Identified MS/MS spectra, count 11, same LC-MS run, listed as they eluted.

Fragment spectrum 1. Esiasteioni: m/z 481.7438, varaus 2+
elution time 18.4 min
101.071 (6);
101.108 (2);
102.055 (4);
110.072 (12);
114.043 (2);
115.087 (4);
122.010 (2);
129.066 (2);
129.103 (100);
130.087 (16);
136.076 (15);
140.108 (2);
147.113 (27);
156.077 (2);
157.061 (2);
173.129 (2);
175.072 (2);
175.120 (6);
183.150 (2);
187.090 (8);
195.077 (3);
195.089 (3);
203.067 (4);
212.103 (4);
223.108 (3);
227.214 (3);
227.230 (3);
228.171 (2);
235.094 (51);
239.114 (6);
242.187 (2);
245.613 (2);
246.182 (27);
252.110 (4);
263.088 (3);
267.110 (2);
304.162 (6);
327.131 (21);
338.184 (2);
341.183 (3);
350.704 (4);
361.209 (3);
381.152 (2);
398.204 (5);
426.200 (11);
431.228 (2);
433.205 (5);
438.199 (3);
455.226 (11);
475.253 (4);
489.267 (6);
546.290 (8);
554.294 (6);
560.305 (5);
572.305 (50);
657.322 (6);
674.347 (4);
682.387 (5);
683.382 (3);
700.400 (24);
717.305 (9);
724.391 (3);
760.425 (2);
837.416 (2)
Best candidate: C[+45.9877]IKPNDVK (fairly confident)
Peaks accounted for: {"101.11": "Imm-K", "122.01": "a1", "129.10": "y1-H2O", "130.09": "y1-NH3", "147.11": "y1", "212.10": "internal PN", "228.17": "y2-H2O", "235.09": "a2", "242.19": "internal IK", "246.18": "y2", "263.09": "b2", "327.13": "internal PND", "350.70": "y6++", "361.21": "y3", "426.20": "internal PNDV", "455.23": "internal KPND", "475.25": "y4", "554.29": "y5-H2O", "572.31": "y5", "682.39": "y6-H2O", "700.40": "y6", "717.31": "b6"}

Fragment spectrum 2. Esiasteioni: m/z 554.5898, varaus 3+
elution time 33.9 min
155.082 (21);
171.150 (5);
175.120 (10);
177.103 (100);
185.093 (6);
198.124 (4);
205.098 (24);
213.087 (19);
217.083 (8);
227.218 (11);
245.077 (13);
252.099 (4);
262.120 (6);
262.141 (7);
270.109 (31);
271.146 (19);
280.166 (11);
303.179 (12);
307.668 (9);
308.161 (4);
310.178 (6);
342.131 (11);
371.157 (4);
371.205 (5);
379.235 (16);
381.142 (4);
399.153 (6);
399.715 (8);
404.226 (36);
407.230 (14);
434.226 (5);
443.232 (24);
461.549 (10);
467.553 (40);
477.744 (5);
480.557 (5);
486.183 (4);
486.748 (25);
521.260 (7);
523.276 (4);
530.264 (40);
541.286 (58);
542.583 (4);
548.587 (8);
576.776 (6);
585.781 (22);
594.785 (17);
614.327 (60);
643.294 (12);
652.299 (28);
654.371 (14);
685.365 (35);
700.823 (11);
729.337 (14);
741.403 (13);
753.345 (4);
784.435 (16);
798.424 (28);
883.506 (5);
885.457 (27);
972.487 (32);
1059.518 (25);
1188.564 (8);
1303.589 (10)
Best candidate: GFGPDESSSGSIHTQR (confident)
Order not shown by the fragments: G1-F2
Peaks accounted for: {"155.08": "internal GP", "175.12": "y1", "177.10": "a2", "185.09": "internal PD-CO", "205.10": "b2", "213.09": "internal PD", "217.08": "internal ES", "245.08": "internal DE", "262.12": "b3", "262.14": "y4-H2O++", "270.11": "internal GPD", "271.15": "y4++", "303.18": "y2", "342.13": "internal PDE", "371.21": "y6++", "399.15": "internal GPDE", "399.72": "y7++", "404.23": "y3", "434.23": "y8-H2O++", "443.23": "y8++", "467.55": "y13+++", "477.74": "y9-H2O++", "486.75": "y9++", "521.26": "y10-H2O++", "523.28": "y4-H2O", "530.26": "y10++", "541.29": "y4", "548.59": "parent-H2O+++", "585.78": "y11-H2O++", "594.79": "y11++", "643.29": "y12-H2O++", "652.30": "y12++", "654.37": "y5", "700.82": "y13++", "729.34": "y14++", "741.40": "y6", "798.42": "y7", "885.46": "y8", "972.49": "y9", "1059.52": "y10", "1188.56": "y11", "1303.59": "y12"}
Likely co-fragmented peptide: EPVVAPSTPGR (2+), giving y6 614.33, y7 685.37, y8 784.44, y9 883.51

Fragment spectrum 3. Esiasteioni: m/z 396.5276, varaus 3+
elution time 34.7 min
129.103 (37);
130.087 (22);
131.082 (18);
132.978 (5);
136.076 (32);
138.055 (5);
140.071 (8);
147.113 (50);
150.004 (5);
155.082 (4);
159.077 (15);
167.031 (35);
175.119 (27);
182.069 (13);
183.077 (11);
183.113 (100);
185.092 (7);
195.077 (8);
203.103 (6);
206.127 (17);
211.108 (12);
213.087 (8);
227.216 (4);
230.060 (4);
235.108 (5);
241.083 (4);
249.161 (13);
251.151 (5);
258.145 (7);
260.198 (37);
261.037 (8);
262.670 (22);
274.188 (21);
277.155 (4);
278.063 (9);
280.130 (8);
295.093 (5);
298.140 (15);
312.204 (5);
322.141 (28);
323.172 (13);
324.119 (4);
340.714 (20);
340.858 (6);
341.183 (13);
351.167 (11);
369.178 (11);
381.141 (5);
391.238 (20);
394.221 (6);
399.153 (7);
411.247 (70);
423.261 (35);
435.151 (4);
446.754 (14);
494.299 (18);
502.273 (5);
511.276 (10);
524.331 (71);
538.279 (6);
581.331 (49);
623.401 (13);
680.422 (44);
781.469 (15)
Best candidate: C[+45.9877]QETGVIHVR (fairly confident)
Peaks accounted for: {"175.12": "y1", "206.13": "y3++", "258.15": "internal TGV", "261.04": "b2-NH3", "262.67": "y4++", "274.19": "y2", "278.06": "b2", "312.20": "y5++", "340.71": "y6++", "391.24": "y7++", "394.22": "y3-NH3", "411.25": "y3", "446.75": "y8-H2O++", "511.28": "y9-NH3++", "524.33": "y4", "623.40": "y5", "680.42": "y6", "781.47": "y7"}

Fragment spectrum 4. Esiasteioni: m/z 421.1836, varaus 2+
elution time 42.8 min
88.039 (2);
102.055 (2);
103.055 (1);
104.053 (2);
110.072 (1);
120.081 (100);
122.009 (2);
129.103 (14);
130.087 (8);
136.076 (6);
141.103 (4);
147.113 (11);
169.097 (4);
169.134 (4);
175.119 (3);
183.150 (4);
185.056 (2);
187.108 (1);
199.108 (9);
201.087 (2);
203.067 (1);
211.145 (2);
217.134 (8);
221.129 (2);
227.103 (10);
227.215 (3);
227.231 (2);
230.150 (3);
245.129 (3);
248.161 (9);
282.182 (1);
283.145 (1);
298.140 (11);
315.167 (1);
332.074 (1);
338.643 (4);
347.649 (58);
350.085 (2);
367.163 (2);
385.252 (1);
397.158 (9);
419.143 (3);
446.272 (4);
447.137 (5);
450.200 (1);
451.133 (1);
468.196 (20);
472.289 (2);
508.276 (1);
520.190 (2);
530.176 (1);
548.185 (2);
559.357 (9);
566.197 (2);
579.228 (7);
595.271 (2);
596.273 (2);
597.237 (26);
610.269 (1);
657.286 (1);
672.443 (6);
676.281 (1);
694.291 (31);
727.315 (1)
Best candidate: FPEAC[+45.9877]TK (fairly confident)
Peaks accounted for: {"102.06": "Imm-E", "120.08": "Imm-F", "129.10": "y1-H2O", "130.09": "y1-NH3", "147.11": "y1", "199.11": "internal PE-CO", "201.09": "internal EA", "217.13": "a2", "227.10": "internal PE", "230.15": "y2-H2O", "245.13": "b2", "248.16": "y2", "298.14": "internal PEA", "332.07": "internal EAC[+45.9877]-H2O", "338.64": "y6-H2O++", "347.65": "y6++", "350.09": "internal EAC[+45.9877]", "397.16": "y3", "447.14": "internal PEAC[+45.9877]", "451.13": "internal EAC[+45.9877]T", "468.20": "y4", "548.19": "internal PEAC[+45.9877]T", "579.23": "y5-H2O", "597.24": "y5", "676.28": "y6-H2O", "694.29": "y6"}
Likely co-fragmented peptide: APILAVTR (2+), giving b2 169.10, y1 175.12, b3 282.18, y4 446.27, y5 559.36, y6 672.44

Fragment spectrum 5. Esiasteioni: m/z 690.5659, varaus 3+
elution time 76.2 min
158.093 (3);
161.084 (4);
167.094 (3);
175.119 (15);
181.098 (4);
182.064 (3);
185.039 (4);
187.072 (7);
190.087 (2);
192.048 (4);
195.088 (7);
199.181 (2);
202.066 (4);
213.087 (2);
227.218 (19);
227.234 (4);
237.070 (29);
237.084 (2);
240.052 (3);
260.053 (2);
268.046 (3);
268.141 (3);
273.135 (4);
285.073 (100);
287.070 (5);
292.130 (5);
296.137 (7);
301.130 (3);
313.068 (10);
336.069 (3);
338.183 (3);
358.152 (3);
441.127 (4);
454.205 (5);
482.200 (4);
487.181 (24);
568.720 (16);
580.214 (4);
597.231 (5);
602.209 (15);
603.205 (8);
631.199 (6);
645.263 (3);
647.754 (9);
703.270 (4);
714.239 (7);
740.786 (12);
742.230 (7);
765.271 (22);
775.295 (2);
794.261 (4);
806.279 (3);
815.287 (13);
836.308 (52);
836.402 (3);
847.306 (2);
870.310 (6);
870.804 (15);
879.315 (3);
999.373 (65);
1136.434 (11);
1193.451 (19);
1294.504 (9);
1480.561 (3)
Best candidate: C[+45.9877]YQC[+45.9877]GETGHYAYDC[+45.9877]YR (fairly confident)
Peaks accounted for: {"158.09": "y1-NH3", "161.08": "y2-NH3++", "167.09": "internal GH-CO", "175.12": "y1", "187.07": "internal GE", "195.09": "internal GH", "273.14": "internal HY-CO", "285.07": "a2", "292.13": "internal YQ", "296.14": "internal TGH", "301.13": "internal HY", "313.07": "b2", "336.07": "internal C[+45.9877]GE", "338.18": "y2", "358.15": "internal GHY", "441.13": "b3", "487.18": "y3", "568.72": "y8++", "597.23": "y9++", "602.21": "y4", "647.75": "y10++", "703.27": "y11-H2O++", "740.79": "y12++", "765.27": "y5", "806.28": "y13-H2O++", "815.29": "y13++", "836.31": "y6", "870.31": "y14-H2O++", "870.80": "y14-NH3++", "879.32": "y14++", "999.37": "y7", "1136.43": "y8", "1193.45": "y9", "1294.50": "y10", "1480.56": "y12"}

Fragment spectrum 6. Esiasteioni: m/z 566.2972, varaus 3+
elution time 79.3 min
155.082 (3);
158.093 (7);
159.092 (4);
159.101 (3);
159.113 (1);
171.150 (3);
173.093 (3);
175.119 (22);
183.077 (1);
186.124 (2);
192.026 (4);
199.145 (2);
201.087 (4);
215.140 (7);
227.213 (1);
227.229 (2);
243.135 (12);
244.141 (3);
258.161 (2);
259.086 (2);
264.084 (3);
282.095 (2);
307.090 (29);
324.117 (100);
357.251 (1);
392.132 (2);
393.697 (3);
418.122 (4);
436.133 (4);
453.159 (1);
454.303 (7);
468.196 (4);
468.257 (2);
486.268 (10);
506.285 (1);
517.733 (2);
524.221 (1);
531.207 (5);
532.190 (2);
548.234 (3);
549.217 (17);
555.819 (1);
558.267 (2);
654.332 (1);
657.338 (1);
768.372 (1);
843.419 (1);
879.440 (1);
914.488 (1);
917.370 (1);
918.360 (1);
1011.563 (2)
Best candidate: EAAEWVSSHFVPPIK (fairly confident)
Order not shown by the fragments: E1-A2, A3-W5, S7-V11, P13-K15
Peaks accounted for: {"159.09": "Imm-W", "173.09": "a2", "183.08": "b2-H2O", "201.09": "b2", "357.25": "y3", "454.30": "y4", "506.29": "y9++", "555.82": "y10++", "1011.56": "y9"}

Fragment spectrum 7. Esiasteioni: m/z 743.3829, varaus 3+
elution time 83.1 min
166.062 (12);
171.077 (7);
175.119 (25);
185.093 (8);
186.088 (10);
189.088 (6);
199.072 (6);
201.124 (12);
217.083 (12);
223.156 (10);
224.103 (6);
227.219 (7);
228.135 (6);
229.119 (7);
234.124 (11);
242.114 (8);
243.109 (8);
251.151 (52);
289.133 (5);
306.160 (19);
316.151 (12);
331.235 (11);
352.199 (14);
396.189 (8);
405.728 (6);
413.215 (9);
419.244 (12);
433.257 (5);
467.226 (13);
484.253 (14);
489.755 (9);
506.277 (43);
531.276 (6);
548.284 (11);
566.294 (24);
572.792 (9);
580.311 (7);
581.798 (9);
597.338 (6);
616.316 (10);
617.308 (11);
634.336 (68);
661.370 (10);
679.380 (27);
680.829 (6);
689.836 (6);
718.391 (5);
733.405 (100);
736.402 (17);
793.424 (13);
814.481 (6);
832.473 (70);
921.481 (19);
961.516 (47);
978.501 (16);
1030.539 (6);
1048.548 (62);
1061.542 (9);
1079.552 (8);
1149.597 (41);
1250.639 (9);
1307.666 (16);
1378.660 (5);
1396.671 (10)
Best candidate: LHTVDIGGQGTTSEVVQSIMR (confident)
Order not shown by the fragments: L1-H2, V4-D5
Peaks accounted for: {"171.08": "internal TS-H2O", "175.12": "y1", "186.09": "internal GQ", "189.09": "internal TS", "199.07": "internal SE-H2O", "201.12": "internal TV", "217.08": "internal SE", "223.16": "a2", "228.14": "internal VQ", "229.12": "internal DI", "243.11": "internal GGQ", "251.15": "b2", "289.13": "y2-NH3", "306.16": "y2", "316.15": "internal TVD", "352.20": "b3", "419.24": "y3", "433.26": "b4-H2O", "489.76": "b10++", "506.28": "y4", "531.28": "b11-H2O++", "548.28": "b5-H2O", "566.29": "b5", "581.80": "b12-H2O++", "617.31": "y5-NH3", "634.34": "y5", "661.37": "b6-H2O", "679.38": "b6", "689.84": "b14-H2O++", "718.39": "b7-H2O", "733.41": "y6", "736.40": "b7", "793.42": "b8", "832.47": "y7", "921.48": "b9", "961.52": "y8", "978.50": "b10", "1030.54": "y9-H2O", "1048.55": "y9", "1061.54": "b11-H2O", "1079.55": "b11", "1149.60": "y10", "1250.64": "y11", "1307.67": "y12", "1378.66": "b14-H2O", "1396.67": "b14"}

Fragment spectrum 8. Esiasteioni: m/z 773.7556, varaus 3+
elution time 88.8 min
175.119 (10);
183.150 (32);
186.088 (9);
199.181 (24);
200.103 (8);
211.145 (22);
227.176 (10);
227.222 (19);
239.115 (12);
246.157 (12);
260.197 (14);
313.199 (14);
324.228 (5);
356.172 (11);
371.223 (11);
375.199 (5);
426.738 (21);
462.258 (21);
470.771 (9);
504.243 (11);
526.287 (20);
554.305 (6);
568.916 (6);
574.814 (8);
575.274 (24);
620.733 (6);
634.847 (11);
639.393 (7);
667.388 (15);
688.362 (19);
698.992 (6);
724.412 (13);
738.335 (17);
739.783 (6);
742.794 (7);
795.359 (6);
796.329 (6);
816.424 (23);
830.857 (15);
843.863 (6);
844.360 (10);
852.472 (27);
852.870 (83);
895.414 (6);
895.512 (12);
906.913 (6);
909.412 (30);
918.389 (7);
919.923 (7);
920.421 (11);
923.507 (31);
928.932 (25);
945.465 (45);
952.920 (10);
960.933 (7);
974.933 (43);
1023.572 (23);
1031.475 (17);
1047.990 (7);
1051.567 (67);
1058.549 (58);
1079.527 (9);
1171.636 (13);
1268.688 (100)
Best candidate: VGRPGSIGQAQPIIEQLAEEAR (confident)
Order not shown by the fragments: V1-R3, P4-S6
Peaks accounted for: {"175.12": "y1", "183.15": "internal PI-CO", "186.09": "internal GQ", "199.18": "internal II-CO", "200.10": "internal QA", "211.15": "internal PI", "227.18": "internal II", "246.16": "y2", "313.20": "b3", "324.23": "internal PII", "375.20": "y3", "426.74": "b9++", "462.26": "b10++", "504.24": "y4", "526.29": "b11++", "554.31": "b6", "574.81": "b12++", "575.27": "y5", "634.85": "y11++", "639.39": "a7", "667.39": "b7", "688.36": "y6", "724.41": "b8", "816.42": "y7", "852.47": "b9", "895.51": "a10", "923.51": "b10", "945.47": "y8", "1023.57": "a11", "1051.57": "b11", "1058.55": "y9", "1171.64": "y10", "1268.69": "y11"}

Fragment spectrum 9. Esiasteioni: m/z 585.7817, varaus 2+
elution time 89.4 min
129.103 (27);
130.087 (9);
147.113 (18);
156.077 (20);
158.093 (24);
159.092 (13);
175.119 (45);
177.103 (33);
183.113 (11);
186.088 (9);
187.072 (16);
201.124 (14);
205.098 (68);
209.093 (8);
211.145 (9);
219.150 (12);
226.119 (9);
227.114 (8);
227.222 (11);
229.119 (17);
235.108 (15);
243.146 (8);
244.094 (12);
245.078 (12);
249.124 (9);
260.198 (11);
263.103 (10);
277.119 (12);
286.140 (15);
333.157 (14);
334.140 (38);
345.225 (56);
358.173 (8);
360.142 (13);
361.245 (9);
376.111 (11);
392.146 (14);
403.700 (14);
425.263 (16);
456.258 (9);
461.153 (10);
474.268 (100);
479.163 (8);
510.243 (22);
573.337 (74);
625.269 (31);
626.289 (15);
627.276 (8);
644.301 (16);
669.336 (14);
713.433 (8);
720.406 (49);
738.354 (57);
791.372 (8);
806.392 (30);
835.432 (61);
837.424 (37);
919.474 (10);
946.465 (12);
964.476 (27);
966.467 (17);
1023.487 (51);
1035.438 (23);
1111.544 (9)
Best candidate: FGEVLDC[+45.9877]TIK (fairly confident)
Peaks accounted for: {"129.10": "y1-H2O", "130.09": "y1-NH3", "147.11": "y1", "177.10": "a2", "205.10": "b2", "260.20": "y2", "286.14": "internal GEV", "334.14": "b3", "361.25": "y3", "479.16": "internal LDC[+45.9877]T", "510.24": "y4", "625.27": "y5", "738.35": "y6", "837.42": "y7", "966.47": "y8", "1023.49": "y9"}
Likely co-fragmented peptide: NKDQGTFEDFVEGLR (3+), giving y1 175.12, b2 243.15, y3 345.23, b3 358.17, y4 474.27, y5 573.34, b6 644.30, y6 720.41, b7 791.37, y7 835.43, y8 964.48, b9 1035.44, y9 1111.54

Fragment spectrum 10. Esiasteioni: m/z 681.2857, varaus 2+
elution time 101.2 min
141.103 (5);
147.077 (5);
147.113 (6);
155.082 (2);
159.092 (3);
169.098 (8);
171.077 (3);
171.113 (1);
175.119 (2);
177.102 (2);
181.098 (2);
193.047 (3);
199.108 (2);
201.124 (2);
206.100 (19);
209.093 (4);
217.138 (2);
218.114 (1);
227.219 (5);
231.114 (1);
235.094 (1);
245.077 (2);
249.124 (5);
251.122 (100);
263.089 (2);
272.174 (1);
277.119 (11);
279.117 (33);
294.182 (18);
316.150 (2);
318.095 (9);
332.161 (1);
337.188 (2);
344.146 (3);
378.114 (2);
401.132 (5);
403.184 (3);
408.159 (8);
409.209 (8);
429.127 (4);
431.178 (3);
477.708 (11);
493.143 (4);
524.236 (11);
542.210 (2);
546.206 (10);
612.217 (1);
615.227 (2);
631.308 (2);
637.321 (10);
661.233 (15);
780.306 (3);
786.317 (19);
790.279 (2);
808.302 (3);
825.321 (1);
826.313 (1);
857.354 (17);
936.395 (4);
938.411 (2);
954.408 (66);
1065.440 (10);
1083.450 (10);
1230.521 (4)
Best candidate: MFEPAC[+45.9877]LDDFK (fairly confident)
Peaks accounted for: {"141.10": "internal PA-CO", "147.11": "y1", "169.10": "internal PA", "235.09": "internal C[+45.9877]L-CO", "249.12": "internal FE-CO", "251.12": "a2", "263.09": "internal C[+45.9877]L", "277.12": "internal FE", "279.12": "b2", "294.18": "y2", "318.10": "internal PAC[+45.9877]", "344.15": "internal LDD", "378.11": "internal C[+45.9877]LD", "408.16": "b3", "409.21": "y3", "431.18": "internal PAC[+45.9877]L", "477.71": "y8++", "493.14": "internal C[+45.9877]LDD", "524.24": "y4", "546.21": "internal PAC[+45.9877]LD", "637.32": "y5", "661.23": "internal PAC[+45.9877]LDD", "786.32": "y6", "857.35": "y7", "936.40": "y8-H2O", "954.41": "y8", "1065.44": "y9-H2O", "1083.45": "y9", "1230.52": "y10"}

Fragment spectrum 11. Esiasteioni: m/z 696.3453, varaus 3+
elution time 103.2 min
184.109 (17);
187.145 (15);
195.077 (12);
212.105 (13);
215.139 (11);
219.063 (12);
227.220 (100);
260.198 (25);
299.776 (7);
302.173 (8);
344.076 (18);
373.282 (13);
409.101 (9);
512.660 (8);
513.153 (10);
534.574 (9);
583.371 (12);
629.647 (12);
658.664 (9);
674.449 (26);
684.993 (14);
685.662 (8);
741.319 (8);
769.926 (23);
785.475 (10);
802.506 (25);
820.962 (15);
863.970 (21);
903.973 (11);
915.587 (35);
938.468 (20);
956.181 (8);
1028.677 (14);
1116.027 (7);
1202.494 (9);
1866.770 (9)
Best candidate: NPC[+45.9877]STDEEHLLQSITIIK (fairly confident)
Peaks accounted for: {"184.11": "a2", "187.15": "y3++", "195.08": "b2-NH3", "212.11": "b2", "215.14": "internal IT", "260.20": "y2", "302.17": "internal SIT", "344.08": "b3-NH3", "373.28": "y3", "583.37": "y10++", "674.45": "y6", "769.93": "y13++", "785.48": "y7-NH3", "802.51": "y7", "863.97": "y15++", "915.59": "y8", "938.47": "y16++", "1028.68": "y9"}

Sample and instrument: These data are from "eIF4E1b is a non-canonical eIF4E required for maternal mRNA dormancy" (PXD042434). Sample source (organism): Danio rerio. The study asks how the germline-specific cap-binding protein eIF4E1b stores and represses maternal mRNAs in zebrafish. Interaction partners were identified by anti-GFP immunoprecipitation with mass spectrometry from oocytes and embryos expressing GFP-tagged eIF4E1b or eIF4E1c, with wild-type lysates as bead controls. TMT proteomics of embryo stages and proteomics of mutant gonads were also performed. The peptides come from proteins digested with trypsin. Tandem mass spectra were obtained by HCD.